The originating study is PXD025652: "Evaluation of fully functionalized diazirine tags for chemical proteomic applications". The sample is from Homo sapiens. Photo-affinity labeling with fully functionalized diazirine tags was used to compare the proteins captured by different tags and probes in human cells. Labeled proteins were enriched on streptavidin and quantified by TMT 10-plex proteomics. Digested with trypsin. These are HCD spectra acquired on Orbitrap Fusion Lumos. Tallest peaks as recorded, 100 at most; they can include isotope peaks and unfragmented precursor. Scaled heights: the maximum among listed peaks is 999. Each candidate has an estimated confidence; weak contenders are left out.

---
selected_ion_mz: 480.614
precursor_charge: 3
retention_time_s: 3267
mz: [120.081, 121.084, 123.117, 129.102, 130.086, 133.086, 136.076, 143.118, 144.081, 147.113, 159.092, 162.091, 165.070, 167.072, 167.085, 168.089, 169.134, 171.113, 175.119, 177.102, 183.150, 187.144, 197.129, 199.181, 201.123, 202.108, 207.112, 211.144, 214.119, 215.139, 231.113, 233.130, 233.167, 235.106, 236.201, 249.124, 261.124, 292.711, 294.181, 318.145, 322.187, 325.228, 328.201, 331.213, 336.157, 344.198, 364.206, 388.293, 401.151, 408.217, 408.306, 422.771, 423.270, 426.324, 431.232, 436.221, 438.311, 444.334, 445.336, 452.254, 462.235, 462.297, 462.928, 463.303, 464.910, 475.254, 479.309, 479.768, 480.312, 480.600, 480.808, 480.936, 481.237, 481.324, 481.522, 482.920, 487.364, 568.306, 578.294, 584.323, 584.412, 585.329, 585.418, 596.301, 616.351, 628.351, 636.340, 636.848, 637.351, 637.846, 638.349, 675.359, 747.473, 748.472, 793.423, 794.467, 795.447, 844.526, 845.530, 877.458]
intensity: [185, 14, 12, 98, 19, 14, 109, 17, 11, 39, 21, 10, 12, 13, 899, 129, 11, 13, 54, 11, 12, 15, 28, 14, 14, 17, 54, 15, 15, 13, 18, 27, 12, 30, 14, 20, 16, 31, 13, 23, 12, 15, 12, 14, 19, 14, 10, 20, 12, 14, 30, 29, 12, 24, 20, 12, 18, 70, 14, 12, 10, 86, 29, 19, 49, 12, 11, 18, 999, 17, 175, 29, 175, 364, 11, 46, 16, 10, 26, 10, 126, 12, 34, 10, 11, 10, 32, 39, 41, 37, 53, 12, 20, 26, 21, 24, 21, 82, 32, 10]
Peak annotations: 147.113 y1+, 388.293 y3+, 487.364 y4+, 584.412 y5+, 292.711 y5++, 747.473 y6+, 844.526 y7+, 422.771 y7++, 235.106 b2+, 596.301 b5+, 129.102 y1-H2O+, 130.086 y1-NH3+, 578.294 b5-H2O+, 675.359 b6-H2O+, 638.349 b11-H2O++, 207.112 a2+, 318.145 internal-SFT-H2O, 336.157 internal-SFT, 475.254 internal-TLPY, 120.081 imm. F, 136.076 imm. Y, 121.084 imm. F M+1, 423.270 y7++ M+1, 585.418 y5+ M+1, 845.530 y7+ M+1
Candidate: FSFTLPYPVKIK
How sure: confident, 98%
Other candidates: none
Modifications: none; Elemental formula: C73H110N14O16; Explained intensity: 21%; Observed mass: 1438.820 Da; Order taken from the database: F1-S2, F3-L5, K10-I11